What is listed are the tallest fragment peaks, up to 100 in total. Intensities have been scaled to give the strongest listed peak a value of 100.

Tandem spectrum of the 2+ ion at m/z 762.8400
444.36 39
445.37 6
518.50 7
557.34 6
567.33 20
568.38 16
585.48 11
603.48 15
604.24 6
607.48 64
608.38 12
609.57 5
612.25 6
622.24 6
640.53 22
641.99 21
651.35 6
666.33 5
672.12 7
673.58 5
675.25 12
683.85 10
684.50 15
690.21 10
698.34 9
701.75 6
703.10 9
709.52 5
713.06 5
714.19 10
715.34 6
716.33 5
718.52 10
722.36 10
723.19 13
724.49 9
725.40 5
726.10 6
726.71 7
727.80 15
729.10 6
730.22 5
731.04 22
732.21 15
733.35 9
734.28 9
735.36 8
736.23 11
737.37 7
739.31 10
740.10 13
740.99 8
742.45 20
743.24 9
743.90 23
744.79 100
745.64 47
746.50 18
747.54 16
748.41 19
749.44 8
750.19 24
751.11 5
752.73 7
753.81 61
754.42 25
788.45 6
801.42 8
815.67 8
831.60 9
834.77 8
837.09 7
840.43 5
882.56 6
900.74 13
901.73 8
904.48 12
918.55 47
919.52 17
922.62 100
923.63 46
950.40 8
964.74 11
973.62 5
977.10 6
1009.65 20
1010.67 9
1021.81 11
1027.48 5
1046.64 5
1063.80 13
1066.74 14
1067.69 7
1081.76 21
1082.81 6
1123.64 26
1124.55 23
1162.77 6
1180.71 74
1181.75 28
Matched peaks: y4 = 444.36, y5 +Y = 607.48, y7 +PW(+31.99) = 922.62, y8 +S = 1009.65, y9 +G = 1066.74, y10 +G = 1123.64, y11 +G = 1180.71, y12++ +V = 640.53, b8 = 603.48, b10 +PW(+31.99) = 918.55, b11 +Y = 1081.76, b8-H2O = 585.48, precursor-H2O++ = 753.81, y4 isotope = 445.37, y5 isotope = 608.38, b10 isotope = 919.52, y7 isotope = 923.63, y8 isotope = 1010.67, y9 isotope = 1067.69, b11 isotope = 1082.81, y10 isotope = 1124.55, y11 isotope = 1181.75
Top hit: ASSVGGGSPW(+31.99)YGPDR [0.85]
Formula: C65H93N19O24
Intensity explained: 43%
Backbone bonds with an ion: 8 of 14
Precursor neutral mass: 1523.665 Da
Residues whose order the peaks leave open: A1-S3, P9-W10, G12-R15

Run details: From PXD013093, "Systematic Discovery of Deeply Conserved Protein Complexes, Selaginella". Organism: Selaginella moellendorffii. Sample conditions: run type: fraction series; material: green tissue; extract: native protein extract, size exclusion chromatography; fraction: SEC fraction 04. Protein digestion was performed with trypsin. Measurements were performed with Orbitrap Fusion Lumos as the instrument. Expect fragment mass errors of up to 0.5 m/z.